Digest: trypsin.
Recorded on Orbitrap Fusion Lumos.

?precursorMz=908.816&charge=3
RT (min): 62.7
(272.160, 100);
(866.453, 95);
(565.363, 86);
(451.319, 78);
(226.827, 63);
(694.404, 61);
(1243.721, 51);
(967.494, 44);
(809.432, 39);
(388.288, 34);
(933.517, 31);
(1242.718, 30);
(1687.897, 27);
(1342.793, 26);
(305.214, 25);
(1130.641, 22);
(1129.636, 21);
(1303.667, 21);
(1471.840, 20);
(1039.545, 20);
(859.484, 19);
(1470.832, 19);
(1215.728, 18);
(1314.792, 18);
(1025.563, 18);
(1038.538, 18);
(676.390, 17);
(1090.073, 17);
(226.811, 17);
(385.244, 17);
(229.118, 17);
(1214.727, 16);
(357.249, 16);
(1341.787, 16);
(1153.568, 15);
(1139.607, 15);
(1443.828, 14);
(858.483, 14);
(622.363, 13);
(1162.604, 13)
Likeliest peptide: TGLLYTQRPVIVETDATGDENK[TMTpro]
Certainty: 0.99
Other contenders: none found
Molecular formula: C112[13C]7H195N29[15N]2O41
Calculated monoisotopic mass: 2723.4302 Da
Explained intensity: 69%
Cleavages seen: 15 of 21
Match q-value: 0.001
Marked peaks:
m/z 229.118: int VE
m/z 272.160: b3
m/z 305.214: intact tag
m/z 357.249: a4
m/z 385.244: b4
m/z 451.319: y1
m/z 565.363: y2
m/z 676.390: y3-H2O
m/z 694.404: y3
m/z 809.432: y4
m/z 866.453: y5
m/z 933.517: b8
m/z 967.494: y6
m/z 1038.538: y7
m/z 1039.545: y7+i
m/z 1129.636: b10
m/z 1130.641: b10+i
m/z 1153.568: y8
m/z 1214.727: a11
m/z 1215.728: a11+i
m/z 1242.718: b11
m/z 1341.787: b12
m/z 1470.832: b13
m/z 1471.840: b13+i